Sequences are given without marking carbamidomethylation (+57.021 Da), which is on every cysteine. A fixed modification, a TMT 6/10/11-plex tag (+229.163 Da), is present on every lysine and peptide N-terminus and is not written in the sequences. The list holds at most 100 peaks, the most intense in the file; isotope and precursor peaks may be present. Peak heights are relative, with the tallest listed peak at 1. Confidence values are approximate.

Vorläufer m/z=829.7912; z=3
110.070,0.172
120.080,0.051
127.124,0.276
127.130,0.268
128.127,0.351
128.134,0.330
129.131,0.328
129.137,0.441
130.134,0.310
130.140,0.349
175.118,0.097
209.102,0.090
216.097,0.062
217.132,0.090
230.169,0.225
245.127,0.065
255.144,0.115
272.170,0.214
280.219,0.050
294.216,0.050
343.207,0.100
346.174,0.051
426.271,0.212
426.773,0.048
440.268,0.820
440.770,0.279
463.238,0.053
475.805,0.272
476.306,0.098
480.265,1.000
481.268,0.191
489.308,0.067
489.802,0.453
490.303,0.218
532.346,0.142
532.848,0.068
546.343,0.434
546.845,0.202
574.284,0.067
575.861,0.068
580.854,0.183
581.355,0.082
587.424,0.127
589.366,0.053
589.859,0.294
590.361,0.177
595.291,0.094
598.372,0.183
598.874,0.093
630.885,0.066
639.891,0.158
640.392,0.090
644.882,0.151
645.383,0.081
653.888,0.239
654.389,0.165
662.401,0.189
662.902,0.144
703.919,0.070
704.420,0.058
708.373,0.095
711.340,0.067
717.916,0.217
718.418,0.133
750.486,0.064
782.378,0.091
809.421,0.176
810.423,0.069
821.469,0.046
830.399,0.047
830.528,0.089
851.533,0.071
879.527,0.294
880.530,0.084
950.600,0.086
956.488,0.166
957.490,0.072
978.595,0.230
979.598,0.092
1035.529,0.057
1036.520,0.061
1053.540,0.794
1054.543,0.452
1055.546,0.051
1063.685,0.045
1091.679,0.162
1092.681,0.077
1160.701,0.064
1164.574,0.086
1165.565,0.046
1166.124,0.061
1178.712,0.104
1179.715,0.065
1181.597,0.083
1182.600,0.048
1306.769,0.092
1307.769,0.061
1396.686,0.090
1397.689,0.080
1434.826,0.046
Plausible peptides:
1. KYEVLSQQPFTLDHAPR (firm, 99%)
Molecular formula: C108[13C]8H181N27[15N]2O31
Intensity explained: 85%
Bond coverage: 16 of 16
Precursor neutral mass: 2486.352 Da
Annotated peaks: immonium H at 110.070; immonium F at 120.080; tag reporter at 127.124; tag reporter at 127.130; tag reporter at 128.127; tag reporter at 128.134; tag reporter at 129.131; tag reporter at 129.137; tag reporter at 130.134; tag reporter at 130.140; y1+ at 175.118; internal-HA at 209.102; internal-SQ at 216.097; internal-PF-CO at 217.132; intact tag at 230.169; internal-PF at 245.127; y2-NH3+ at 255.144; y2+ at 272.170; b1++ at 294.216; y3+ at 343.207; y6-NH3++ at 346.174; b3++ at 440.268; b3++ iso1 at 440.770; y4-NH3+ at 463.238; y4+ at 480.265; y4+ iso1 at 481.268; b4++ at 489.802; b4++ iso1 at 490.303; b5++ at 546.343; b5++ iso1 at 546.845; internal-PFTLD at 574.284; b6-H2O++ at 580.854; b6-H2O++ iso1 at 581.355; b1+ at 587.424; b6++ at 589.859; b6++ iso1 at 590.361; y5+ at 595.291; b7-H2O++ at 644.882; b7-H2O++ iso1 at 645.383; b7++ at 653.888; b7++ iso1 at 654.389; y6+ at 708.373; internal-PFTLDH at 711.340; b8++ at 717.916; b8++ iso1 at 718.418; b2+ at 750.486; y7+ at 809.421; y7+ iso1 at 810.423; a3+ at 851.533; b3+ at 879.527; b3+ iso1 at 880.530; a4+ at 950.600; y8+ at 956.488; y8+ iso1 at 957.490; b4+ at 978.595; b4+ iso1 at 979.598; y9-H2O+ at 1035.529; y9-NH3+ at 1036.520; y9+ at 1053.540; y9+ iso1 at 1054.543; y9+ iso2 at 1055.546; a5+ at 1063.685; b5+ at 1091.679; b5+ iso1 at 1092.681; b6-H2O+ at 1160.701; y10-NH3+ at 1164.574; b6+ at 1178.712; b6+ iso1 at 1179.715; y10+ at 1181.597; y10+ iso1 at 1182.600; b7+ at 1306.769; b7+ iso1 at 1307.769; y12+ at 1396.686; y12+ iso1 at 1397.689; b8+ at 1434.826

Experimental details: Proteins were subjected to digestion with trypsin. Fragmentation by HCD.